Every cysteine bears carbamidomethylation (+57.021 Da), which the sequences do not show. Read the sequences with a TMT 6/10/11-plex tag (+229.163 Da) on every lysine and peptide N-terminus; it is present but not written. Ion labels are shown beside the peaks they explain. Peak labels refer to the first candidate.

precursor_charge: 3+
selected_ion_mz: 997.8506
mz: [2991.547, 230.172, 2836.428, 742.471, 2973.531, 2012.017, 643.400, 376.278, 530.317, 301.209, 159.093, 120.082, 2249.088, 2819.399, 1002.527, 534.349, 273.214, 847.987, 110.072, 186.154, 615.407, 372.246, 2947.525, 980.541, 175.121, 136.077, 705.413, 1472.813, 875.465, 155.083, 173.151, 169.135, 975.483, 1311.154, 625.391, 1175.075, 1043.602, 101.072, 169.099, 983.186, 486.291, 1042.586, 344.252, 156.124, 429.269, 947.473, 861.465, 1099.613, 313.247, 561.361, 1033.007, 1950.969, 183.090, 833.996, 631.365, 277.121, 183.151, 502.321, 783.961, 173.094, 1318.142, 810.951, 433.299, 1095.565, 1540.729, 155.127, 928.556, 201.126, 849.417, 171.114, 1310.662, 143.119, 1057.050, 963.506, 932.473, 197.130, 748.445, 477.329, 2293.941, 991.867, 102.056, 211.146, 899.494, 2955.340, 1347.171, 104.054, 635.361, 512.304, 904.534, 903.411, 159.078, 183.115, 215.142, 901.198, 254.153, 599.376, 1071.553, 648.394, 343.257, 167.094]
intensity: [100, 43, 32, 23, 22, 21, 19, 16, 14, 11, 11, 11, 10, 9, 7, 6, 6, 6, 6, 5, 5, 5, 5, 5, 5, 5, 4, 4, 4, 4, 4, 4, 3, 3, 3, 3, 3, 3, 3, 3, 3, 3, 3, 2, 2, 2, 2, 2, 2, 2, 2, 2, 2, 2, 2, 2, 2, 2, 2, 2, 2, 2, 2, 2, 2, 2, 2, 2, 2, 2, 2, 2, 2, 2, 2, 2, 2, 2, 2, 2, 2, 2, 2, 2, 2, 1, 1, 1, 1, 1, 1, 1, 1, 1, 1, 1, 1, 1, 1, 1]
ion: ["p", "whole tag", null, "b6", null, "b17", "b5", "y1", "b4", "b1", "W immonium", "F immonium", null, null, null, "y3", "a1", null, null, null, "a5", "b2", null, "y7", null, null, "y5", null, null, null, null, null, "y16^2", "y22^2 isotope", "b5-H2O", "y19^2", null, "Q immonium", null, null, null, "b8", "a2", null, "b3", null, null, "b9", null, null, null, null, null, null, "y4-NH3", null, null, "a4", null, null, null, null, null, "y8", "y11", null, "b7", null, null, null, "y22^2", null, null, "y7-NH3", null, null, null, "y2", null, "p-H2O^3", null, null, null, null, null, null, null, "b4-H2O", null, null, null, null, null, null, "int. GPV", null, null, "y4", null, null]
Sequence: AAGTIVWNGPVGVFEFDQFGNGTK and a sodium ion in place of a proton (+21.982 Da), position not fixed by the fragments (90%)
Species: Cupriavidus necator | Measured neutral mass: 2990.530 Da

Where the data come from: The origin of the sample is Cupriavidus necator H16. Sample details: strain: H16; material: cells. The digestion used trypsin. The measurements were made on Q Exactive. The peak lists were processed by MaxQuant, which moves fragments of known charge to their 1+ m/z.